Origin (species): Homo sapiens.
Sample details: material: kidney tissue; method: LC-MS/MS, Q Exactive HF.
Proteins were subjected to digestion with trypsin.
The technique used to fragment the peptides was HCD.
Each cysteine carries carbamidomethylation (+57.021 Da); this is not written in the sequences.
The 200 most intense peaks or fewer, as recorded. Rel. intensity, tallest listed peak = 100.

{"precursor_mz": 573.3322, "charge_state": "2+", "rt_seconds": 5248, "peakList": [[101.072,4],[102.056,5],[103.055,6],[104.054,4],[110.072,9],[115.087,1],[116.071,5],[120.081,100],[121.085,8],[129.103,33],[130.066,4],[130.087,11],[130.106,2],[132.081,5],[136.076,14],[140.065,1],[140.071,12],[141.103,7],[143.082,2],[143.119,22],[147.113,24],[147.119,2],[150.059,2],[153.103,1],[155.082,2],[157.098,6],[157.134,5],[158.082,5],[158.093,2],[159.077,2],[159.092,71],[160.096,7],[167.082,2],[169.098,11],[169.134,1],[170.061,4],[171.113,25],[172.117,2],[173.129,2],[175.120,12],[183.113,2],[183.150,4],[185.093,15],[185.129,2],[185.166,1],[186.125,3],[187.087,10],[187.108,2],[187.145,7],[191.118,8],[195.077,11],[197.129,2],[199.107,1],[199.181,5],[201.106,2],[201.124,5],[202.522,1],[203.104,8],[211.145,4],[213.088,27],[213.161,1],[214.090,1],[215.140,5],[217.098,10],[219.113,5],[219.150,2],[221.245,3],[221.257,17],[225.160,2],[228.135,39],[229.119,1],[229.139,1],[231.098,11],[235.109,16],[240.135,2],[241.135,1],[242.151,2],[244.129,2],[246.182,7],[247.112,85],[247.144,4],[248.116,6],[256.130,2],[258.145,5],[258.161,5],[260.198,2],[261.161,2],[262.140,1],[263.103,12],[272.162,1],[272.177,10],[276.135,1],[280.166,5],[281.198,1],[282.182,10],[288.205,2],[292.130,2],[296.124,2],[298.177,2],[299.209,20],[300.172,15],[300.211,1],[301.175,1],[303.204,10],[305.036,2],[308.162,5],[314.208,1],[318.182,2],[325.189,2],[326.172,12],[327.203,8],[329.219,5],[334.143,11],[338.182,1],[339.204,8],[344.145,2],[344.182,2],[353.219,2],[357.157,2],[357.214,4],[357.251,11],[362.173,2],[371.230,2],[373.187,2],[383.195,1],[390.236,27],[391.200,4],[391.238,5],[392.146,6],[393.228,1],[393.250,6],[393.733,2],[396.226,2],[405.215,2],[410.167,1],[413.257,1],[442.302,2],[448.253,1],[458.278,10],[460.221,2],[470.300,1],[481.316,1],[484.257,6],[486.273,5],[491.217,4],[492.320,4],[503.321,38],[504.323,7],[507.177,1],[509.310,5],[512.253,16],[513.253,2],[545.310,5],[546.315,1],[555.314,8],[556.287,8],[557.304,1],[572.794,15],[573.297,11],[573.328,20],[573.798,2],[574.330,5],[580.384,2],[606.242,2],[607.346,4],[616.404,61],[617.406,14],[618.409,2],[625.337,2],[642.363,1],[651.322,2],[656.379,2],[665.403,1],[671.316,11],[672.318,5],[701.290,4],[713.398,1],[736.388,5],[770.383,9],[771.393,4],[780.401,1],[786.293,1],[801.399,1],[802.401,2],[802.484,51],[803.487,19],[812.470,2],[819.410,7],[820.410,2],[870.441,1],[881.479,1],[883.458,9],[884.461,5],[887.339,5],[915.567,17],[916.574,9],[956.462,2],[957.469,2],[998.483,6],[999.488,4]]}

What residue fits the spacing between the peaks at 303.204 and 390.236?
The observed gap, 87.032, agrees with the residue mass of serine (S), 87.032.

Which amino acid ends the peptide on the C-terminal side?
Residue: lysine (K).

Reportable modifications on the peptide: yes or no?
No, none to report.

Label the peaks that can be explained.
y1 +K at 147.113; y2 +V at 246.182; y3 +G at 303.204; y4 +S at 390.236; y5 +L at 503.321; y6 +L at 616.404; y7 +W at 802.484; y8 +L at 915.567; b2 +ET at 231.098; b3 +L at 344.182; y1-H2O at 129.103; y1-NH3 at 130.087; y7-NH3^2 at 393.228; b2-H2O at 213.088; b3-H2O at 326.172; b4-H2O at 512.253; b5-H2O at 625.337; a1 at 102.056; a2 at 203.104; LSG-H2O internal at 240.135; SGV internal at 244.129; LSG internal at 258.145; LLS internal at 314.208; LSGV internal at 357.214; LLSG internal at 371.230; LWL internal at 413.257; imm(W) at 159.092; y1-H2O iso1 at 130.106; imm(W) iso1 at 160.096; b2-H2O iso1 at 214.090; y4 iso1 at 391.238; y5 iso1 at 504.323; b4-H2O iso1 at 513.253; y6 iso1 at 617.406; y6 iso2 at 618.409; y7 iso1 at 803.487; y8 iso1 at 916.574

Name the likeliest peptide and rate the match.
ETLWLLSGVK
Conf.: 99%

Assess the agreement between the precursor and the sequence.
Compared with the calculated m/z (573.3319), the error amounts to +0.6 ppm.

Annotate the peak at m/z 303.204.
The ion y3 gives the peak at m/z 303.204; it corresponds to the last 3 residues (GVK), charge 1+.

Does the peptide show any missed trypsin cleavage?
No, none.

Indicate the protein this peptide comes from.
Gamma-tubulin complex component 5 (TUBGCP5, Q96RT8), residues 273 to 282.